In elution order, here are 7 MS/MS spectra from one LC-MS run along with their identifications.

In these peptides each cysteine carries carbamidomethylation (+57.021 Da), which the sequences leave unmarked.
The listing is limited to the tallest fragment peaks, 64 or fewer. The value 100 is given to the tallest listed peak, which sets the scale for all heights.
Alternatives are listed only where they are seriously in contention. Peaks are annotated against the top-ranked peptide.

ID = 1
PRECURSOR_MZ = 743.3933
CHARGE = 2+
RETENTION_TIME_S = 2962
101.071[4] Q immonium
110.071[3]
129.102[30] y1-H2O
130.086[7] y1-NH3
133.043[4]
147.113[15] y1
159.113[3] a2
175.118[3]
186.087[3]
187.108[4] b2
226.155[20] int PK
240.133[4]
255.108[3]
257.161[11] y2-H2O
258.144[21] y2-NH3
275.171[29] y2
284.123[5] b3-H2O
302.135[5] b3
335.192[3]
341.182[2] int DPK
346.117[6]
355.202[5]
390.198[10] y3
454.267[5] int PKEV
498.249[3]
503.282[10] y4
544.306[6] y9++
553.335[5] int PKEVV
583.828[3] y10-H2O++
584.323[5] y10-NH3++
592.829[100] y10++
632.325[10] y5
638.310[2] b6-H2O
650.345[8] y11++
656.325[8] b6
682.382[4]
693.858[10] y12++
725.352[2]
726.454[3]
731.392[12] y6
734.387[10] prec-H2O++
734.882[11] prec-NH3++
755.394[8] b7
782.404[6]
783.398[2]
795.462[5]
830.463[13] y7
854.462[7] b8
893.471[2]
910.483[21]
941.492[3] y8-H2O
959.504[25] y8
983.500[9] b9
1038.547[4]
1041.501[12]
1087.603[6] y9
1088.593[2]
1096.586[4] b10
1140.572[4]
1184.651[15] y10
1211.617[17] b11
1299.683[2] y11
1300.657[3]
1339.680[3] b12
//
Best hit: VSDPKEVVELDQK
Assignment confidence: confident, 99%
Residues whose order the peaks leave open: none
Probable second peptide in the scan: ANCVMQGNIYTSK (2+), giving b2 at 186.09, y3 at 335.19, b3 at 346.12, y7 at 782.40, y9 at 1041.50, y10 at 1140.57

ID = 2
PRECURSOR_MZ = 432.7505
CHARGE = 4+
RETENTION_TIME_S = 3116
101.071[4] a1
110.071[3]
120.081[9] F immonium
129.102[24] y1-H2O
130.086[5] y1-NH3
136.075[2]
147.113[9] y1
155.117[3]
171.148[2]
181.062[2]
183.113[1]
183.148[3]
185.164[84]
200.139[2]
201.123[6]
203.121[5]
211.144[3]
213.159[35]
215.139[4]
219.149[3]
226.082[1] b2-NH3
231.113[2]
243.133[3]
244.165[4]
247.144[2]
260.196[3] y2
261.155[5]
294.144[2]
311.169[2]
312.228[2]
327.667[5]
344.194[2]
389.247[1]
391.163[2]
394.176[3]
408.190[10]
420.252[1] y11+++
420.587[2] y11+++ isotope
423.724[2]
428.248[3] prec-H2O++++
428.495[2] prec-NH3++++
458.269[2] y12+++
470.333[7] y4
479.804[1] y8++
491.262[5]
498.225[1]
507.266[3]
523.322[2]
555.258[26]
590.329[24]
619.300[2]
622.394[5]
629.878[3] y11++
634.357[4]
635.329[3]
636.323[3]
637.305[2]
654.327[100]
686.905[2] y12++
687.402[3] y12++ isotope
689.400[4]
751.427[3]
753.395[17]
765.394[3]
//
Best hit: QNINGDKFNVKPILK
Assignment confidence: fairly confident, 90%
Residues whose order the peaks leave open: Q1-I3, G5-K7, F8-K11, P12-I13
Probable second peptide in the scan: LVVFM(+15.99)NK (2+), giving b2 at 213.16, y2 at 261.16, b3 at 312.23, y3 at 408.19, y4 at 555.26, y5 at 654.33, y6 at 753.40

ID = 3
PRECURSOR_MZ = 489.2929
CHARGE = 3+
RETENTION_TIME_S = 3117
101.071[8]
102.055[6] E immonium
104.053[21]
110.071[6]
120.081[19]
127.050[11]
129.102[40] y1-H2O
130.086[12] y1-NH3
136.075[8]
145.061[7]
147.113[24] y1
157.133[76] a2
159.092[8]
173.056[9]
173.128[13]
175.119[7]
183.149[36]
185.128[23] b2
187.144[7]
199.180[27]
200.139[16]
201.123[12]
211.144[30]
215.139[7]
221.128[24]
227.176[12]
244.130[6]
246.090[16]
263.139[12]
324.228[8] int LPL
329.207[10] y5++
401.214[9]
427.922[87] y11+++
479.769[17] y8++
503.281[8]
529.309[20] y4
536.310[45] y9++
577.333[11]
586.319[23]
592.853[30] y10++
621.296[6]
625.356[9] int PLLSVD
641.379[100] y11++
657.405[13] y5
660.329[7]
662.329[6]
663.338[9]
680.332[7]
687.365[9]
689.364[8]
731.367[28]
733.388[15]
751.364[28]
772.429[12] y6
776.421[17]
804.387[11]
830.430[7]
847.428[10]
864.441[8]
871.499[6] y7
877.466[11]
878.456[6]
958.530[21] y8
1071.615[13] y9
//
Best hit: ALPLLSVDKPREK
Assignment confidence: fairly confident, 90%
Protein match: Uncharacterized protein (DWX27_04630, A0A412PDD9)
Residues whose order the peaks leave open: A1-L2, P10-E12

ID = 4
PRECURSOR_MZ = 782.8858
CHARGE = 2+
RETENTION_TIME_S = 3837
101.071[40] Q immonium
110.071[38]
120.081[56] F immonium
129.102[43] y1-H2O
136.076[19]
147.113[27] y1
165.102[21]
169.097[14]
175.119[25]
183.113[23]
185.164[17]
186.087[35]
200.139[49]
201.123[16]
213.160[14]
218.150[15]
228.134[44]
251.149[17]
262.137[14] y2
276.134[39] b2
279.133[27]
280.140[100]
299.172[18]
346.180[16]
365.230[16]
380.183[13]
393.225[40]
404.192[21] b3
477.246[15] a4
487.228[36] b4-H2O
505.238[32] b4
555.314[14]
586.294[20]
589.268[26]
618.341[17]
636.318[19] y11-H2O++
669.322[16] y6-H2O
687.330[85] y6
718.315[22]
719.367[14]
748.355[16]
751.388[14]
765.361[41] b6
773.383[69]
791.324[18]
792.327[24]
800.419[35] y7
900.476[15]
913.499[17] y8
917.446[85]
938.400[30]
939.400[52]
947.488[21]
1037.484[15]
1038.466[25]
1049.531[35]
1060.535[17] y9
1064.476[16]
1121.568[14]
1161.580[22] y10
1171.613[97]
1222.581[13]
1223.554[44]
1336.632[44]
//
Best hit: FQQTM(+15.99)ILPDNVDK
Assignment confidence: confident, 99%
Residues whose order the peaks leave open: F1-Q2, P8-V11

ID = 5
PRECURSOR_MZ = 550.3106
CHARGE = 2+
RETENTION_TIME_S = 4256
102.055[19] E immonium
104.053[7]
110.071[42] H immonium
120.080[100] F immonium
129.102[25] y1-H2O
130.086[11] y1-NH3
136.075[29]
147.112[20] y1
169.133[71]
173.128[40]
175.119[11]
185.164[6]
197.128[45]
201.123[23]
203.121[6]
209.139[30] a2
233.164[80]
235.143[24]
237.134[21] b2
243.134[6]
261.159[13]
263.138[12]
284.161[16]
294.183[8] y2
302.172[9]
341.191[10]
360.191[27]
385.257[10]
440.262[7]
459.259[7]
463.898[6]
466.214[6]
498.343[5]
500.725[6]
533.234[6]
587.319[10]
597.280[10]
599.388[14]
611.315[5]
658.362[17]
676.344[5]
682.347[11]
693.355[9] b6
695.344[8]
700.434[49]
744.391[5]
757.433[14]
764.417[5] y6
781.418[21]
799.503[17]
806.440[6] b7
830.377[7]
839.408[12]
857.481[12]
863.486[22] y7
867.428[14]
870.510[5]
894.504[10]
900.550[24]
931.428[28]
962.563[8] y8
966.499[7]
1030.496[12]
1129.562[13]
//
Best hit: HVVLDELFK
Assignment confidence: confident, 99%
Residues whose order the peaks leave open: L4-E6
Probable second peptide in the scan: SLTVTTIPLR (2+), giving y1 at 175.12, b2 at 201.12, b3 at 302.17, y3 at 385.26, y5 at 599.39, y6 at 700.43, y7 at 799.50, y8 at 900.55

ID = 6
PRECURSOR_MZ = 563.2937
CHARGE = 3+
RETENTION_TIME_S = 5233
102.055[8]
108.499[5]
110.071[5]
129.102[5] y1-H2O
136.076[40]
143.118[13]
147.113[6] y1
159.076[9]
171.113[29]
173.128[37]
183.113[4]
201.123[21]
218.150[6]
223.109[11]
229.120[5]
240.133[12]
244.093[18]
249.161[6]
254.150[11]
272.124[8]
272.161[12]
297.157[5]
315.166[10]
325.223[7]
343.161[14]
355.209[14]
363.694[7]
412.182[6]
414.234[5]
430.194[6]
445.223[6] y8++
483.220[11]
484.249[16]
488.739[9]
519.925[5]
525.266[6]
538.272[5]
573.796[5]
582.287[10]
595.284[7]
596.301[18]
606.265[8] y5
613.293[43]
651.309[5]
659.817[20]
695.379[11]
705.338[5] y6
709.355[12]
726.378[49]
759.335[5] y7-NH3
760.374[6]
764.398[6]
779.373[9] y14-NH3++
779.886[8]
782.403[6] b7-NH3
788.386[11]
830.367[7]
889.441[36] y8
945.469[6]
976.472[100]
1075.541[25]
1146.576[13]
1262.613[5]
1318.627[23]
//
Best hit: LTQDILDLAVANNCK
Assignment confidence: fairly confident, 90%
Protein match: Elongation factor Ts (tsf, A0A412XYZ8)
Residues whose order the peaks leave open: L1-D7, L8-A9, A11-C14
Probable second peptide in the scan: IGTVGDAVSYIEEHAK (3+), giving b2 at 171.11, y2 at 218.15, b3 at 272.16, y3 at 355.21, y4 at 484.25, y5 at 613.29, y6 at 726.38, y8 at 976.47, y9 at 1075.54, y10 at 1146.58, y12 at 1318.63

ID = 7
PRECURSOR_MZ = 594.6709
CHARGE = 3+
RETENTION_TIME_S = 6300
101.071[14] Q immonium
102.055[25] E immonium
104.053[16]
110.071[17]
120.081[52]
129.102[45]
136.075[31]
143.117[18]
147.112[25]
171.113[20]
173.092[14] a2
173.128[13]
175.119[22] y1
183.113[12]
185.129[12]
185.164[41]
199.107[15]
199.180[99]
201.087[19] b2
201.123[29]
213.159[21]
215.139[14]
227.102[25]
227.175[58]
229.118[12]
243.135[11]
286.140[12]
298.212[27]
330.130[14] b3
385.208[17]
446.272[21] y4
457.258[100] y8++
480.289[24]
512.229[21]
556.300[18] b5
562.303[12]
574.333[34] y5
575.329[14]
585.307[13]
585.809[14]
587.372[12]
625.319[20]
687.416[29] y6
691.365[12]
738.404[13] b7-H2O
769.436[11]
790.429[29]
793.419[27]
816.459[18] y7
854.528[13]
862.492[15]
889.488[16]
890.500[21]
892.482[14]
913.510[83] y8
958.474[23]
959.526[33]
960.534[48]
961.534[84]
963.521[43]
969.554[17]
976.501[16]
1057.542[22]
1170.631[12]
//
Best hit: AEELLLSIPEIQTVAR
Assignment confidence: confident, 99%
Residues whose order the peaks leave open: A1-E2, L6-I8, T13-A15

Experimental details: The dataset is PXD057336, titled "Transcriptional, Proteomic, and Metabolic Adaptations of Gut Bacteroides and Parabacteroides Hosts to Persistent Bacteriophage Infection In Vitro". Cleaved with trypsin. Spectra were recorded on Orbitrap Exploris 480 using HCD fragmentation.